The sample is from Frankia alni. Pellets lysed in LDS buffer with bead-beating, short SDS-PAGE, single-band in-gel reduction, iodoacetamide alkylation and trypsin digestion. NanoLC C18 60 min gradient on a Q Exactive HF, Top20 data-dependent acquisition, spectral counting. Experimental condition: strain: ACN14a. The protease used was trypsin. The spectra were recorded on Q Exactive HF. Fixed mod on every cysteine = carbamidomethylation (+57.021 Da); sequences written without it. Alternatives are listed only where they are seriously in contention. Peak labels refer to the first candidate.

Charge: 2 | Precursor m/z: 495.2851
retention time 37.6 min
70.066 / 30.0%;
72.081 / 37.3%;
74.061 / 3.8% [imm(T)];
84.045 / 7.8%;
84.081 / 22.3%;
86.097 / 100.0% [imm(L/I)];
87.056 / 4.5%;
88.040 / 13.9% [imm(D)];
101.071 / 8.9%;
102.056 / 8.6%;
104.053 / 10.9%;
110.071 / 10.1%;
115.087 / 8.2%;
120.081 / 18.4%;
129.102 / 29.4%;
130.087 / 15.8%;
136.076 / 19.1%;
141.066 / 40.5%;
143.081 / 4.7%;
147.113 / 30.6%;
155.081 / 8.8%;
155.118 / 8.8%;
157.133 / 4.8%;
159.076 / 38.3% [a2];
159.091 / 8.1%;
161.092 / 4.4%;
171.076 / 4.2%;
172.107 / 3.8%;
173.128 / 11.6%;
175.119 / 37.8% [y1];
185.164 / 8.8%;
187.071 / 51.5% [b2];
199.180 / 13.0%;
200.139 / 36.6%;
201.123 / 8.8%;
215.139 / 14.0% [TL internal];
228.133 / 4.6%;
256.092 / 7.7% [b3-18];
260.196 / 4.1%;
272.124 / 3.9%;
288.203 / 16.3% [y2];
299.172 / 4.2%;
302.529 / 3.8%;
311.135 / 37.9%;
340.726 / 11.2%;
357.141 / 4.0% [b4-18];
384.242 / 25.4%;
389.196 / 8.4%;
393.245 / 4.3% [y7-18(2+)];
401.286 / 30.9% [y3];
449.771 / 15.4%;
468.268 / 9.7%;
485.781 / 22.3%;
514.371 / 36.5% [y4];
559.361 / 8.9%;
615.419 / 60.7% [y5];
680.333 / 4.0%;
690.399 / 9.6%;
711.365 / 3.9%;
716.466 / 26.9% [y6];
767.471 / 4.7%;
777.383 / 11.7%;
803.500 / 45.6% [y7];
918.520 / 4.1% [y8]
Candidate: ADSTTLLIR
Confidence in the match: 0.99
PTMs: none | Elemental formula: C42H76N12O15 | Share of listed intensity explained: 44% | From protein: Cytochrome bc1 complex Rieske iron-sulfur subunit (qcrA, Q0RFJ3) | Position in protein: 306-314 | Neutral mass: 988.556 Da | Residues the ladder does not order: none